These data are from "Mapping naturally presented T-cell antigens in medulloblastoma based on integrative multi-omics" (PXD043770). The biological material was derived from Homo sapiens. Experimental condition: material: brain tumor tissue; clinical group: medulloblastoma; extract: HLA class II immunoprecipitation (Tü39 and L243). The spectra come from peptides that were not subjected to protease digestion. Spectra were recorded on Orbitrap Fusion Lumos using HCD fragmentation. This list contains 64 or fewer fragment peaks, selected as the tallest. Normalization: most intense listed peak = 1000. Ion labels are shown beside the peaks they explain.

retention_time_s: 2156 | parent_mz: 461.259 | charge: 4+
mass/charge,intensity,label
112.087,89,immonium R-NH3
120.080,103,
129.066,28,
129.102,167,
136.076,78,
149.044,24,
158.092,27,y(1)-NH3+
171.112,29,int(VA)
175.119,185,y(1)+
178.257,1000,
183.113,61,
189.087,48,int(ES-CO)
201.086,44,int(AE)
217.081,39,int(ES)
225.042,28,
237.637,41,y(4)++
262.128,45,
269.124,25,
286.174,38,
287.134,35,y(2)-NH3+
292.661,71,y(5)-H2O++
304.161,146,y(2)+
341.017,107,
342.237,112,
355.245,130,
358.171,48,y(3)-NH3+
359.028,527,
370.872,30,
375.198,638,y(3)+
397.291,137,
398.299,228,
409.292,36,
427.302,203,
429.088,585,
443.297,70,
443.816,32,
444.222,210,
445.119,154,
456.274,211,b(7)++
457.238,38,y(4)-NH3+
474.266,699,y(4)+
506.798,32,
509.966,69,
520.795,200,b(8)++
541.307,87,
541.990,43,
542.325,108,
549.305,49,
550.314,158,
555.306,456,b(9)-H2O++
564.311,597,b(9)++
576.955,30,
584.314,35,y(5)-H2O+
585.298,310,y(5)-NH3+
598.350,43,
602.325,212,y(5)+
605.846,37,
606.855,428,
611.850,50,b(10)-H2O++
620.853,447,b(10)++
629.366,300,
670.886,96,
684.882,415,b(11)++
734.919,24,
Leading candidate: KLRRELDESLQVAER
Certainty: very strong
Mods: none
Chemical formula: C77H136N26O26
Bonds covered: 8 of 14
Species: Homo sapiens